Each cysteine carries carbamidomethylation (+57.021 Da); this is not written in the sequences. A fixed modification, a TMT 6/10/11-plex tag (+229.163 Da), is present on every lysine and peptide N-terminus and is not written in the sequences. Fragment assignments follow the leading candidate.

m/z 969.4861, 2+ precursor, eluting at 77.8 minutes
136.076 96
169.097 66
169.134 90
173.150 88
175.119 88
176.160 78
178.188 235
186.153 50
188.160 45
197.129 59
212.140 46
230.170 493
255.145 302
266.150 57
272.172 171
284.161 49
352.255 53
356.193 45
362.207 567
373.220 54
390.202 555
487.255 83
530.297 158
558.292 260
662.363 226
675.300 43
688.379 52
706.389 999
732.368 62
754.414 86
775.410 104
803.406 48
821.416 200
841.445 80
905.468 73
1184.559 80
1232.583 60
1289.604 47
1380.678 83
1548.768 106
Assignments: imm. Y at 136.076, internal-PA at 169.097, internal-PV-CO at 169.134, y1 at 175.119, internal-PV at 197.129, tag ion at 230.170, y2-NH3 at 255.145, internal-PAP at 266.150, y2 at 272.172, internal-PVS at 284.161, y3-NH3 at 356.193, a1 at 362.207, y3 at 373.220, b1 at 390.202, b2 at 487.255, a3 at 530.297, b3 at 558.292, internal-PVSFEN[+0.9840] at 675.300, y6-H2O at 688.379, y6 at 706.389, b5 at 754.414, y7-H2O at 803.406, y7 at 821.416, b6 at 841.445, y10 at 1184.559, b9 at 1232.583, b10 at 1289.604, y12 at 1380.678, y14 at 1548.768
What it could be:
  CPAPVSFEN[+0.9840]GIYTPR | 0.99
Elemental formula: C84[13C]4H133N20[15N]O26S
Calculated monoisotopic mass: 1936.9556 Da
Error: +1.1 ppm
Share of listed intensity explained: 83%
Cleavages seen: 11 of 14
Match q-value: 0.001
Protein: Complement C2 (C2, P06681)
Location: 89-103
Protein's organism: Homo sapiens
Measured neutral mass: 1936.958 Da
Order not shown by the fragments: P4-V5, F7-E8, I11-Y12

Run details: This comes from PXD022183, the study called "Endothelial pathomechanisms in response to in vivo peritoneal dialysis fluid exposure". The sample was sourced from Homo sapiens. Proteins were digested with trypsin. Fragmentation: HCD; instrument: Q Exactive.